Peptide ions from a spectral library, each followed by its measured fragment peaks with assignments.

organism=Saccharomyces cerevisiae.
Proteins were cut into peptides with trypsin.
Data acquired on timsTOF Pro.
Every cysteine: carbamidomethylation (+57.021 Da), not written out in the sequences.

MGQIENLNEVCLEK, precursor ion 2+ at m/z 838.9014
240.131(173)
276.155(590) y2
289.132(179) a3
317.128(1249) b3
340.149(284)
374.171(251)
389.242(341) y3
390.231(171)
402.218(337) a4
430.211(718) b4
514.220(226)
536.267(241)
538.937(245)
543.223(346)
547.984(214)
549.244(167)
549.270(1307) y4
559.253(243) b5
562.237(179)
577.991(173)
603.287(576)
616.270(245)
618.266(191)
628.274(183)
636.266(202)
637.244(288)
642.839(202)
648.344(683) y5
651.322(189)
656.266(212) b6-17
657.274(335)
659.316(185)
673.293(374) b6
688.734(177)
717.662(193)
738.849(171)
745.359(284)
747.306(185)
748.345(356)
765.878(257)
769.351(611) b7-17
772.362(233)
777.379(233) y6
786.381(377) b7
802.894(173)
829.885(928)
830.402(282)
831.326(274)
840.888(171)
840.942(362)
841.460(636)
891.359(323)
891.422(957) y7
893.413(364)
900.437(261)
912.456(179)
962.487(231)
1004.505(420) y8
1049.527(198)
1073.549(327)
1148.981(181)
1247.599(510) y10
1470.739(251)
1676.794(9999) precursor
Match confidence: almost certain, 99%

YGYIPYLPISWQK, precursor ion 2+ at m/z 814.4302
251.103(509)
261.117(237)
280.162(263)
296.122(212)
298.211(172)
302.208(175)
306.181(232)
356.157(528) a3
374.165(181)
375.203(164)
383.498(161)
384.155(9999) b3
385.176(232)
427.193(161)
436.259(229) y7^2+
445.240(271)
452.220(175)
461.250(220) y3
469.243(4714) a4
472.245(254)
484.253(181) internal-PISW
497.239(3447) b4
502.277(189)
504.232(203)
530.968(226)
548.279(1240) y4
553.337(167)
566.308(1031) y9^2+
569.262(178)
579.567(288)
594.299(280) b5
595.283(263)
595.330(240)
613.324(223)
617.248(229)
622.853(492) y10^2+
671.358(189)
691.889(294)
698.370(218)
704.886(243)
714.419(192)
729.355(249) a6
735.516(209)
739.348(209) b6-18
740.403(172) y6-18
743.384(209)
757.343(209) b6
758.357(212)
758.417(3300) y6
783.876(367)
797.389(212)
806.861(288)
811.420(164)
819.230(184)
844.452(274)
857.452(311)
870.447(681) b7
872.487(367)
875.483(178)
904.455(268)
1034.556(381) y8
1131.620(7050) y9
1132.583(178)
1627.847(2422) precursor
Match confidence: almost certain, 99%

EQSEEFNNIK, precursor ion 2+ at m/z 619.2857
199.072(637)
223.069(609)
240.096(1122) b2-18
258.103(1483)
260.196(637) y2
299.141(493)
310.098(520)
327.128(1099) b3-18
345.137(1323) b3
346.124(773) internal-SEE
355.120(493)
374.241(1588) y3
377.159(629)
410.162(478)
428.178(528)
437.645(435)
438.160(1296)
439.136(493)
439.149(742)
456.167(2427) b4-18
471.252(605) y4-17
482.226(951) y8-17^2+
488.282(3261) y4
491.239(780)
505.727(660)
506.229(908)
516.177(792)
540.181(745)
545.757(1262) y9-18^2+
546.189(609)
554.765(1328) y9^2+
555.260(1028)
567.200(1254)
568.179(493)
570.773(508)
575.253(474)
585.211(1789) b5-18
588.764(470)
600.810(671)
601.281(1122)
601.307(749)
601.763(893)
616.268(660)
635.347(8354) y5
651.251(1172)
713.276(466)
729.310(780)
732.280(807) b6-18
746.372(1875) y6-18
764.390(9999) y6
787.291(528)
832.442(547)
846.416(792)
875.423(742) y7-18
893.431(2949) y7
962.463(613) y8-18
963.428(547) y8-17
980.466(8285) y8
996.516(714)
1010.445(582)
1183.525(2345)
1220.546(3051)
1235.596(1669)
1237.635(2224)
Match confidence: almost certain, 99%

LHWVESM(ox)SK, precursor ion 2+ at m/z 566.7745
223.153(293) a2
234.122(636)
241.132(141)
251.149(2008) b2
258.144(105)
296.150(201)
324.147(509)
346.100(109)
381.177(142) y3
404.211(176) y4-64
423.207(173)
437.227(1621) b3
465.217(267)
468.209(550) y4
501.227(321) y8-18^2+
502.263(121)
515.225(260)
515.244(106)
533.253(471) y5-64
537.301(191)
549.255(403)
552.252(142) internal-HWVE
558.261(132) precursor-17^2+
579.229(109)
597.251(1102) y5
621.273(150)
631.256(128)
632.321(821) y6-64
637.346(103) a5
665.337(103) b5
678.308(148) y6-18
696.319(1982) y6
698.320(527)
734.356(141) b6-18
736.294(113)
739.332(138)
752.367(258) b6
800.389(114)
801.371(102)
817.415(373)
818.399(1975) y7-64
882.374(132)
882.398(5039)
882.403(164) y7
922.419(181)
955.459(1240) y8-64
1004.467(175)
1015.494(140)
1019.457(4533) y8
1068.547(1788)
1114.542(660)
1132.543(9999) precursor
Match confidence: almost certain, 99%